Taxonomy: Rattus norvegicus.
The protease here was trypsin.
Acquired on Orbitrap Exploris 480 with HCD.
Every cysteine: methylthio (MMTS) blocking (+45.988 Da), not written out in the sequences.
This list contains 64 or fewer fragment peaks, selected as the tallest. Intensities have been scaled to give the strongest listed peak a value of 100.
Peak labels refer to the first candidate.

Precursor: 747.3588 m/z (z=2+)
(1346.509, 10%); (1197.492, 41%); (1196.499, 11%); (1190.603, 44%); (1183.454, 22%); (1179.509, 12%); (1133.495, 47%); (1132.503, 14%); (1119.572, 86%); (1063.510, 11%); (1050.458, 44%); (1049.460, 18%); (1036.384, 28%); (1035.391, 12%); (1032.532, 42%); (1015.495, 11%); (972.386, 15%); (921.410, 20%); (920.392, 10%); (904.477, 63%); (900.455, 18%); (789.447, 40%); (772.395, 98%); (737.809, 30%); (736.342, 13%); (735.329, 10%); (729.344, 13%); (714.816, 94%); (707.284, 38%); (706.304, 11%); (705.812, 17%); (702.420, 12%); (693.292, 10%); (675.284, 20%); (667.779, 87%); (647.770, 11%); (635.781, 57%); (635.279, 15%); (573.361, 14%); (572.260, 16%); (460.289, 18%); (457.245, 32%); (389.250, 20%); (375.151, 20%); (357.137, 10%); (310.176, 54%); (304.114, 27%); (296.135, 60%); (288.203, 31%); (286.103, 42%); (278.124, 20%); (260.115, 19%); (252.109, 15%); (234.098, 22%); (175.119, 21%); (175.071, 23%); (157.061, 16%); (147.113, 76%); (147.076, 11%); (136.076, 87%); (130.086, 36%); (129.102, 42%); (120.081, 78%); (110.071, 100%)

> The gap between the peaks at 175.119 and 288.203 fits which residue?
Observed difference: 113.084. Matching residue: leucine or isoleucine (L/I). Residue mass: 113.084.

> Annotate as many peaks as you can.
  175.119 y1
  288.203 y2
  389.250 y3
  460.289 y4
  702.420 y6
  789.447 y7
  904.477 y8
  1032.532 y9
  1119.572 y10
  1190.603 y11
  175.071 b2
  304.114 b3
  375.151 b4
  1015.495 y9-NH3
  157.061 b2-H2O
  286.103 b3-H2O
  357.137 b4-H2O
  147.076 a2

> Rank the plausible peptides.
SSEASQDSELATLR
Assignment confidence: very strong

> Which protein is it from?
Angiopoietin-like 6 (Angptl6, B2RYM1), residues 45 to 58.